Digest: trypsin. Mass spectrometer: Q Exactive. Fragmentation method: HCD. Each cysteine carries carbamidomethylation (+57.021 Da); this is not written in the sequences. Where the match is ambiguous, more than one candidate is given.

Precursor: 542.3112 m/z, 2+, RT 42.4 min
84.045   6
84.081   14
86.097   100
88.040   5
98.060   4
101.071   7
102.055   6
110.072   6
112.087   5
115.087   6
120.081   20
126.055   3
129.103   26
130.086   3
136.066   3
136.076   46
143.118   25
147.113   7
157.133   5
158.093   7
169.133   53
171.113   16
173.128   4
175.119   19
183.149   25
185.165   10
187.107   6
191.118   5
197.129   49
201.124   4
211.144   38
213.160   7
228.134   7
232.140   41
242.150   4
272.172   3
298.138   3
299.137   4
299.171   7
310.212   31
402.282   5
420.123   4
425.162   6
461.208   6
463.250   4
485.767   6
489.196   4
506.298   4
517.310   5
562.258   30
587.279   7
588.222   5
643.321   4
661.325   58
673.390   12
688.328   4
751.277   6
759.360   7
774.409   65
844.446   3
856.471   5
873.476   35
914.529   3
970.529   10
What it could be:
* LPVIVTNDGR, high, 99%
PTMs: none
Formula: C47H82N14O15
Theoretical neutral mass: 1082.6084 Da
Precursor mass error: -0.5 ppm
Matched intensity: 65%
Bond coverage: 8 of 9
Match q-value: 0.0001
Measured neutral mass: 1082.608 Da
Fragment annotation: 86.097 = imm. L/I; 774.409 = y7; 661.325 = y6; 169.133 = int(PV-CO); 197.129 = int(PV); 232.140 = y2; 211.144 = b2; 873.476 = y8; 310.212 = b3; 562.258 = y5; 183.149 = a2; 175.119 = y1; 970.529 = y9; 185.165 = int(VI-CO); 213.160 = int(VI); 158.093 = y1-NH3; 485.767 = y9^2; 461.208 = y4; 112.087 = imm. R-NH3; 88.040 = imm. D; 201.124 = int(VT); 173.128 = int(VT-CO); 643.321 = y6-H2O